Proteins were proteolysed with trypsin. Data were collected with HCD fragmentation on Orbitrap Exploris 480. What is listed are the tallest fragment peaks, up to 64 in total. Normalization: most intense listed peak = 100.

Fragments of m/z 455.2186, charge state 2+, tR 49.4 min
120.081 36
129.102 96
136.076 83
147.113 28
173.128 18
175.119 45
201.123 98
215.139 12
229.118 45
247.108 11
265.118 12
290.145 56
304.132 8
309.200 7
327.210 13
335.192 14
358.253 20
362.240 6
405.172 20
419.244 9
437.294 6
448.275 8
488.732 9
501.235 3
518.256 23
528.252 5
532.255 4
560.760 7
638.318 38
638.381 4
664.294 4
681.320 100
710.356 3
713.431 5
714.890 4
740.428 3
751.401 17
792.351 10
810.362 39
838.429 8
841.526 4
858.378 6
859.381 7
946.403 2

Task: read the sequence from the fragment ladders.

The precursor sits at m/z 455.2186 with charge 2+, so the neutral mass is 908.423 Da.

From a start of water plus a proton (19.018), the y ions read from the C-terminal end:
y1 175.119: +156.101 = R
y2 290.145: +115.026 = D
y3 405.172: +115.027 = D
y4 518.256: +113.084 = L/I
y5 681.320: +163.064 = Y
y6 810.362: +129.042 = E
The whole peptide (MH+) lies 99.07 above the last y ion, matching V

We match the spectrum to VEYLDDR, calculated mass 908.424 Da. The masses do not tell L from I, so that choice is not read from the ladders.

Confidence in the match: 99%
Fragment ions:
| m/z | ion |
|---|---|
| 681.320 | y5 |
| 201.123 | a2 |
| 136.076 | immonium Y |
| 290.145 | y2 |
| 229.118 | b2 |
| 175.119 | y1 |
| 810.362 | y6 |
| 518.256 | y4 |
| 405.172 | y3 |
| 792.351 | y6-18 |
| 664.294 | y5-17 |
| 501.235 | y4-17 |